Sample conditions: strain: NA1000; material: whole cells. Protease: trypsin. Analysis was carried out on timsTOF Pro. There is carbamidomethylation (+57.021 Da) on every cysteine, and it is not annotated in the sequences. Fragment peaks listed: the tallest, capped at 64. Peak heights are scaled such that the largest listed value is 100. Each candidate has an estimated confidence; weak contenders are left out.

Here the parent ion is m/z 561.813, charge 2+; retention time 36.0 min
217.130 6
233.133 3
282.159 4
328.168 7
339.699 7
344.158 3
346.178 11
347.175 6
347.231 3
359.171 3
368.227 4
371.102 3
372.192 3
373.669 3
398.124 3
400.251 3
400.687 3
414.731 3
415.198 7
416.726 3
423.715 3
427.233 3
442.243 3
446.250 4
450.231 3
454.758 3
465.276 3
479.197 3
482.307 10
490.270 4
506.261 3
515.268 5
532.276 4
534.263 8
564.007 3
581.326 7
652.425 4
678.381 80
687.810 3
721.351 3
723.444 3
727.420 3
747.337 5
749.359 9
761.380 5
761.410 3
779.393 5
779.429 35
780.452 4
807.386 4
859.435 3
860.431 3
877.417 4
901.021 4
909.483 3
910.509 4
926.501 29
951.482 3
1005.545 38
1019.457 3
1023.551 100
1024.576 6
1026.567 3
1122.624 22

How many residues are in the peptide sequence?
Number of residues: 10.

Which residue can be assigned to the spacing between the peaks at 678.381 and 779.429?
The gap is 101.048, which matches threonine (T), residue mass 101.048.

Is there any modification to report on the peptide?
No, none to report.

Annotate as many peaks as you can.
347.231 = y(3) +TVK; 581.326 = y(5) +YA; 678.381 = y(6) +P; 339.699 = y(6)²⁺; 779.429 = y(7) +T; 926.501 = y(8) +F; 1023.551 = y(9) +P; 400.251 = y(4)-H2O; 282.159 = y(5)-H2O²⁺; 761.410 = y(7)-H2O; 909.483 = y(8)-NH3; 1005.545 = y(9)-H2O; 427.233 = b(4)-H2O; 859.435 = b(8)-H2O; 1122.624 = precursor; 328.168 = int. PFT-H2O; 346.178 = int. PFT; 532.276 = int. PYATV; 860.431 = b(8)-H2O M+1

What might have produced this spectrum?
VPFTPYATVK
Chance of being right: 99%
Other possibilities: -

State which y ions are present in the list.
y3, y5, y6, y7, y8 and y9.

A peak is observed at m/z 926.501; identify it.
You are looking at y(8) at m/z 926.501, which corresponds to the last 8 residues (FTPYATVK), charge 1+.

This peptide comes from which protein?
Cytochrome b (CCNA_00506, A0A0H3C607), residues 235 to 244.